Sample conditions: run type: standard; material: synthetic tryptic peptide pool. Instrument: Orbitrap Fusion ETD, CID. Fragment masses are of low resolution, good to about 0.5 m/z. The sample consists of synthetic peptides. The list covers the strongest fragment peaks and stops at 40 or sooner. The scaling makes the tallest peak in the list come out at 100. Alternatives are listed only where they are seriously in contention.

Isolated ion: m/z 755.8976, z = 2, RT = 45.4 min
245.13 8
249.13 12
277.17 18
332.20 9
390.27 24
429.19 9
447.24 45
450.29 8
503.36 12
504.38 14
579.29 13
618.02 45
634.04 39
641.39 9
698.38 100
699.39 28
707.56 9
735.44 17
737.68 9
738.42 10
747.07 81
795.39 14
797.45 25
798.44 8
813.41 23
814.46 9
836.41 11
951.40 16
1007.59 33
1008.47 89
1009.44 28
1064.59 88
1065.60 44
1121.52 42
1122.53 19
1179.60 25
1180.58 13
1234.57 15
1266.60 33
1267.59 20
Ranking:
#1 YIIIGDTGVEFGAR [99%]
Modified residues: none
Elemental formula: C69H107N17O21
Calculated monoisotopic mass: 1509.7827 Da
Explained intensity: 42%
Backbone bonds with an ion: 8 of 13
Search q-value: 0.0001
Observed mass: 1509.781 Da
Stretches of unproven order: Y1-I2, G8-V9, F11-R14
Peak identities:
1008.47 y10
747.07 prec-H2O 2+
618.02 y12 2+
1121.52 y11
1009.44 y10 isotope
390.27 b3
1122.53 y11 isotope
277.17 b2
735.44 y7
951.40 y9
1234.57 y12
579.29 y5
503.36 b4
249.13 a2
836.41 y8
450.29 y4